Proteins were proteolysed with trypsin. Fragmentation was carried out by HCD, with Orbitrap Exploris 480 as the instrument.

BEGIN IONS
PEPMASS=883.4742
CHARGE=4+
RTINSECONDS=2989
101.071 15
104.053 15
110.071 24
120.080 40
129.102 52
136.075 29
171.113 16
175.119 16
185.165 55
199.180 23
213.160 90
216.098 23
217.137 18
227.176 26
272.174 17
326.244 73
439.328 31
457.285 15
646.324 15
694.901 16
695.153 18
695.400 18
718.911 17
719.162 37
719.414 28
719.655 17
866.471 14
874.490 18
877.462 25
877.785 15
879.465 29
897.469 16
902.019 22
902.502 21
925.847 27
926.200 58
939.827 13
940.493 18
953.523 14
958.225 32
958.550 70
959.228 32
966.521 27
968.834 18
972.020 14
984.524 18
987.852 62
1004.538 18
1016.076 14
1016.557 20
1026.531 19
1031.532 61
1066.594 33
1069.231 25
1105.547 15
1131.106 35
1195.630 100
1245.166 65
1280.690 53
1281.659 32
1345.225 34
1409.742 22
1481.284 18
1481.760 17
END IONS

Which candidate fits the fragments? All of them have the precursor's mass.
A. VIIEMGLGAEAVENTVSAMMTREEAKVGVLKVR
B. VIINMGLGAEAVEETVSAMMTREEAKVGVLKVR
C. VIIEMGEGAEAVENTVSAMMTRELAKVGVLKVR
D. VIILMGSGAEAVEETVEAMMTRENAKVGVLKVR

(D)

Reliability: 99%
Assignments: [(175.119, "y1"), (902.019, "y16²⁺"), (966.521, "y17²⁺"), (1016.076, "y18²⁺"), (1066.594, "y19²⁺"), (1131.106, "y20²⁺"), (1195.630, "y21²⁺"), (1245.166, "y22²⁺"), (1280.690, "y23²⁺"), (1345.225, "y24²⁺"), (939.827, "y26³⁺"), (968.834, "y27³⁺"), (1481.284, "y28²⁺"), (987.852, "y28³⁺"), (1031.532, "y29³⁺"), (1069.231, "y30³⁺"), (213.160, "b2"), (326.244, "b3"), (439.328, "b4"), (953.523, "b10-H2O"), (185.165, "a2"), (171.113, "int. AV"), (199.180, "int. II-CO"), (216.098, "int. SGA"), (227.176, "int. II"), (104.053, "immonium M")]